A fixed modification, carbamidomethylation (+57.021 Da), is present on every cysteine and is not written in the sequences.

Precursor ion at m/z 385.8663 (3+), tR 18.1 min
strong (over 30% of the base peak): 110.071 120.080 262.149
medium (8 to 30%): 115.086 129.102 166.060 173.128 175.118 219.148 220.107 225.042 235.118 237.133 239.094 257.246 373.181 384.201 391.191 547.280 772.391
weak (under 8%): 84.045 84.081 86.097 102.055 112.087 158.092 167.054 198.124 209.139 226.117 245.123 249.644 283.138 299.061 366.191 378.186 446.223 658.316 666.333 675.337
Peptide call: FVHPQGVESR
Estimated confidence: very strong
Formula: C51H78N16O15
Mass error: -5.3 ppm
Bond coverage: 7 of 9
Taxon: Nitrospira moscoviensis
Residues the ladder does not order: F1-H3
Marked peaks: 175.12 -> y1, 262.15 -> y2, 391.19 -> y3, 547.28 -> y5, 675.34 -> y6, 772.39 -> y7, 384.20 -> b3, 666.33 -> b6, 158.09 -> y1-NH3, 245.12 -> y2-NH3, 373.18 -> y3-H2O, 658.32 -> y6-NH3, 378.19 -> y7-NH3^2, 446.22 -> y8-H2O^2, 366.19 -> b3-H2O, 219.15 -> a2, 198.12 -> int PQ-CO, 209.14 -> int VH-CO, 226.12 -> int PQ, 235.12 -> int HP, 237.13 -> int VH, 283.14 -> int PQG, 84.05 -> imm. E-H2O, 102.06 -> imm. E, 110.07 -> imm. H, 112.09 -> imm. R-NH3, 120.08 -> imm. F

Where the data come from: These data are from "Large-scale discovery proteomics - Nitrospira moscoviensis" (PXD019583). The origin of the sample is Nitrospira moscoviensis. The proteins were cleaved with trypsin. Note that the instrument was Q Exactive.